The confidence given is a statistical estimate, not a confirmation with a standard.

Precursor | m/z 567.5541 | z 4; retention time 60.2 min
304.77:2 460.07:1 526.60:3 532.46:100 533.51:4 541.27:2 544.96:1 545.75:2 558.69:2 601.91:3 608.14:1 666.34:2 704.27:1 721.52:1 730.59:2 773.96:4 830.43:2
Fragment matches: {"601.91": "y(11)++", "666.34": "y(12)++ +E", "730.59": "y(13)++ +Q", "773.96": "y(14)++ +S", "830.43": "y(15)++ +I", "304.77": "b(3)++ +(tmt)-HLQ"}
Peptide call: (tmt)-HLQISQEIGDRN(deam)GELTAR
How sure: favoured, 75%
Precursor neutral mass: 2266.187 Da

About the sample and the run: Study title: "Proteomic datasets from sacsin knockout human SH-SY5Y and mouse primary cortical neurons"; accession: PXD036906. This sample is of Mus musculus origin. Peptides were generated by digestion with trypsin. Fragmentation = CID. Expect fragment mass errors of up to 0.5 m/z.